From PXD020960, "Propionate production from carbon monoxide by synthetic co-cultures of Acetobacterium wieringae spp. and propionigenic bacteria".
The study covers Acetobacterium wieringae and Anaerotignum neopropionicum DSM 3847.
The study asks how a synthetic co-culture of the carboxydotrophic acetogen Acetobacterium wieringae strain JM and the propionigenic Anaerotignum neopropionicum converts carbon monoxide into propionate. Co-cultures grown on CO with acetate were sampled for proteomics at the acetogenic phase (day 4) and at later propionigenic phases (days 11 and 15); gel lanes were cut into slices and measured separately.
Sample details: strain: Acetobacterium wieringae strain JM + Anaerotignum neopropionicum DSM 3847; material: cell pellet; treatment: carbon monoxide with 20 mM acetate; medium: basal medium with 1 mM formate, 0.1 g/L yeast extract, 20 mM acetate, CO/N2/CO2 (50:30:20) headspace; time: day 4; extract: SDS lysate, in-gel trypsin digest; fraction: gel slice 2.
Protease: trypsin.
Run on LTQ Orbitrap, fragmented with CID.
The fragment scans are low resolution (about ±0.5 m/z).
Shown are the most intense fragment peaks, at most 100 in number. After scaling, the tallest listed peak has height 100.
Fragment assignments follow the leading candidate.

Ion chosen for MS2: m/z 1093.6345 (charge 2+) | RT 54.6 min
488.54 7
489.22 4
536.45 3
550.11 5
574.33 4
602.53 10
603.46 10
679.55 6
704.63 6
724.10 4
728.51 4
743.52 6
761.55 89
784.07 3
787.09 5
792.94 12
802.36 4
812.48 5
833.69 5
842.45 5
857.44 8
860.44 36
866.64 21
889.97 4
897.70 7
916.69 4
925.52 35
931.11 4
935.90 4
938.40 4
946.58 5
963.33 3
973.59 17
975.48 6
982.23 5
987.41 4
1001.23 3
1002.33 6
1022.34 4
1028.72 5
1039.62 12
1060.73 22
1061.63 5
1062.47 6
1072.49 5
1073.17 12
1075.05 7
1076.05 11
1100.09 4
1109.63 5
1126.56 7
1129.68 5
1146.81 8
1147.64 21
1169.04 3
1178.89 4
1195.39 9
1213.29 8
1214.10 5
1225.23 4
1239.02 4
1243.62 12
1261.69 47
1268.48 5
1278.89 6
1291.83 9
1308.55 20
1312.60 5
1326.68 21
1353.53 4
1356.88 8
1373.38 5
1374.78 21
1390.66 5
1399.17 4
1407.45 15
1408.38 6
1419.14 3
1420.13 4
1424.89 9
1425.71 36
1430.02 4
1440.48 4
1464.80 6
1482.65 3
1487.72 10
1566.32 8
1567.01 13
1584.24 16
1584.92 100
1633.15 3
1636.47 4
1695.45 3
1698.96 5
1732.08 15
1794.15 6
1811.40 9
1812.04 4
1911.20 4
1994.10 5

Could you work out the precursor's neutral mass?
2185.254 Da, calculated as (m/z − 1.00728) × 2.

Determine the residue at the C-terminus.
Arginine [R].

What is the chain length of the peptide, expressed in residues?
Number of residues: 20.

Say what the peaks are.
602.53 = b5, 603.46 = y5, 761.55 = y7, 792.94 = y15++, 812.48 = b7, 842.45 = y8-H2O, 860.44 = y8, 866.64 = y16++, 897.70 = a8, 925.52 = b8, 931.11 = y17++, 973.59 = y9, 1039.62 = b9, 1060.73 = y10, 1061.63 = y10 iso1, 1109.63 = b10-NH3, 1126.56 = b10, 1129.68 = y11-H2O, 1147.64 = y11, 1243.62 = y12-H2O, 1261.69 = y12, 1326.68 = b12, 1356.88 = y13-H2O, 1374.78 = y13, 1425.71 = b13, 1464.80 = b14-H2O, 1487.72 = y14, 1567.01 = b15-NH3 or y15-H2O, 1584.92 = y15, 1698.96 = b16, 1732.08 = y16, 1794.15 = b17-H2O, 1812.04 = b17, 1911.20 = b18, 1994.10 = b19-H2O

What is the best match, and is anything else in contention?
VLLEFPLLNSSIVGTDIVTR [probable, 90%]